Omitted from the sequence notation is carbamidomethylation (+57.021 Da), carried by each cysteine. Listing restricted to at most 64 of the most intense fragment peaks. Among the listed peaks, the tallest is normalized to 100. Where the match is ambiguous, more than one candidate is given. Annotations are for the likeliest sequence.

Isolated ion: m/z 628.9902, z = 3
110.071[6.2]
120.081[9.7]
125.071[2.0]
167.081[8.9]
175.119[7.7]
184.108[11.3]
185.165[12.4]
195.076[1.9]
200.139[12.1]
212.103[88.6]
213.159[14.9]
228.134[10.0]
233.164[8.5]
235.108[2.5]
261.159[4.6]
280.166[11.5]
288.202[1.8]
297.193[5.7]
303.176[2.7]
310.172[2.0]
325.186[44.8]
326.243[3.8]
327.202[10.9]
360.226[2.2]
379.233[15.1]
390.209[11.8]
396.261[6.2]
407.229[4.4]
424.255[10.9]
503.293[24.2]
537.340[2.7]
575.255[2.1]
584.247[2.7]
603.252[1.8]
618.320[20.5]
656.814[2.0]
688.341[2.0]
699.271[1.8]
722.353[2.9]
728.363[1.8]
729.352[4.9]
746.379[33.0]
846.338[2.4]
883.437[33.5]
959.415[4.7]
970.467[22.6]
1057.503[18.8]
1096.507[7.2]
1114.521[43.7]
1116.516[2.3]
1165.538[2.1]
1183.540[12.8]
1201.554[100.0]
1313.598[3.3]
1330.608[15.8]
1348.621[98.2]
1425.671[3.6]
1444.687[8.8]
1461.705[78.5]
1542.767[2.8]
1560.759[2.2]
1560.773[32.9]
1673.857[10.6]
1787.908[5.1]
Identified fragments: {"175.12": "y1+", "303.18": "y2+", "390.21": "y3+", "503.29": "y4+", "618.32": "y5+", "746.38": "y6+", "883.44": "y7+", "970.47": "y8+", "1057.50": "y9+", "1114.52": "y10+", "1201.55": "y11+", "1348.62": "y12+", "1461.71": "y13+", "1560.77": "y14+", "1673.86": "y15+", "1787.91": "y16+", "212.10": "b2+", "325.19": "b3+", "424.26": "b4+", "537.34": "b5+", "728.36": "y6-H2O+", "729.35": "y6-NH3+", "1096.51": "y10-H2O+", "1183.54": "y11-H2O+", "1330.61": "y12-H2O+", "1444.69": "y13-NH3+", "722.35": "y13-H2O++", "1542.77": "y14-H2O+", "195.08": "b2-NH3+", "407.23": "b4-NH3+", "184.11": "a2+", "297.19": "a3+", "396.26": "a4+", "185.17": "int. IV-CO", "200.14": "int. NI-CO", "213.16": "int. IV", "228.13": "int. NI", "233.16": "int. LF-CO", "235.11": "int. FS", "261.16": "int. LF", "326.24": "int. IVL", "327.20": "int. NIV", "360.23": "int. VLF", "110.07": "imm(H)", "120.08": "imm(F)"}
Best match: PNIVLFSGSSHQDLSQR
Est. probability: 99%
Modified residues: none; Theoretical neutral mass: 1883.9490 Da; Precursor mass error: -0.1 ppm; Matched intensity: 92%; Cleavages seen: 16 of 16; Order taken from the database: none

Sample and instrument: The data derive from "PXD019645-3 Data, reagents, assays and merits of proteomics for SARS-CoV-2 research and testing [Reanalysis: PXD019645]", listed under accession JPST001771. Conditions of this sample: material: cells. Digested with trypsin. Acquisition was done on Orbitrap Fusion Lumos.